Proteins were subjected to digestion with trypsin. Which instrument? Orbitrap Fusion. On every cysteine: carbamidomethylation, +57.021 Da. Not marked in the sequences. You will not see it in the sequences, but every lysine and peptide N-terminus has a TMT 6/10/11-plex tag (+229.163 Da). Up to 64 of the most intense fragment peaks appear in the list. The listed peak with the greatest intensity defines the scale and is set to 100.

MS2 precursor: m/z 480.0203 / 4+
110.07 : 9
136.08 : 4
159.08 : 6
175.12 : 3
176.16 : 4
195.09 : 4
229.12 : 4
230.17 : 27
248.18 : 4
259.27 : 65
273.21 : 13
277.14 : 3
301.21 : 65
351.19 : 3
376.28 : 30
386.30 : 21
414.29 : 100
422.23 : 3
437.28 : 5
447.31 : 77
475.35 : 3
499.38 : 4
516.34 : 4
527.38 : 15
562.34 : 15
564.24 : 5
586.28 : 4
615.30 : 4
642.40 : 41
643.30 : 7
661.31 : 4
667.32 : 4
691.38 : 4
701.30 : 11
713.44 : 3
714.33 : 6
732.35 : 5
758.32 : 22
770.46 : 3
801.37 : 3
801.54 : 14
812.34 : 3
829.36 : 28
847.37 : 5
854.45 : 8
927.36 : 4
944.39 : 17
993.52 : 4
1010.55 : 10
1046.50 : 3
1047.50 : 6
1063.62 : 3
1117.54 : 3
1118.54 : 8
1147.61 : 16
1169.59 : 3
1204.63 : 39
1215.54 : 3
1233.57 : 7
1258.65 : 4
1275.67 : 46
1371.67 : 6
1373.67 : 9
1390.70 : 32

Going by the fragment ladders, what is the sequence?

Given a precursor m/z of 480.0203 and a charge of 4+, the neutral mass equals 1916.052 Da.

For the y series, read from the C-terminus and start from water plus a proton (19.018):
y1 376.28: +357.26 = K(+229.16)
y2 447.31: +71.03 = A
y3 562.34: +115.03 = possibly D
y4 691.38: +129.04 = E
y5 854.45: +163.07 = Y
y6 1010.55: +156.10 = R
y7 1147.61: +137.06 = H
y8 1204.63: +57.02 = G
y9 1275.67: +71.04 = A
y10 1390.70: +115.03 = possibly D
From the final y ion to the whole peptide (MH+): 526.36 = unidentified residues

b series, read from the N-terminus, starting from a proton (1.007):
b1 301.21: +300.20 = A with the terminal +229.16
b2 414.29: +113.08 = L/I
b3 527.38: +113.09 = L/I
b4 642.40: +115.02 = possibly D
b5 713.44: +71.04 = A
b6 770.46: +57.02 = G
b8 1063.62: +293.16 = a mass that would fit H + R

Reading, N- to C-terminus: ALL<115.02>AGHRYE<115.03>AK (unresolved stretches are given as masses). I and L are not distinguished.

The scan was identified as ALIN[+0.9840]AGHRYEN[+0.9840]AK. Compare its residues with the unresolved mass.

The gap of 115.02 is N[+0.9840], calculated 115.027.
The gap of 115.03 is N[+0.9840], calculated 115.027.
Total: 1916.052 Da calculated, 1916.052 Da from the precursor.

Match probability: 99%
Labelled peaks: immonium H 110.07 | immonium Y 136.08 | int. GH 195.09 | int. IN[+0.9840] 229.12 | cleaved tag 230.17 | a1 273.21 | b1 301.21 | int. GHR 351.19 | y1 376.28 | a2 386.30 | b2 414.29 | int. AGHR 422.23 | y2 447.31 | a3 499.38 | b3 527.38 | y3 562.34 | int. RYEN[+0.9840] 564.24 | int. HRYE 586.28 | b4 642.40 | y4 691.38 | b5 713.44 | b6 770.46 | y5 854.45 | y6-NH3 993.52 | y6 1010.55 | b8 1063.62 | y7 1147.61 | y8 1204.63 | y9-NH3 1258.65 | y9 1275.67 | y10-NH3 1373.67 | y10 1390.70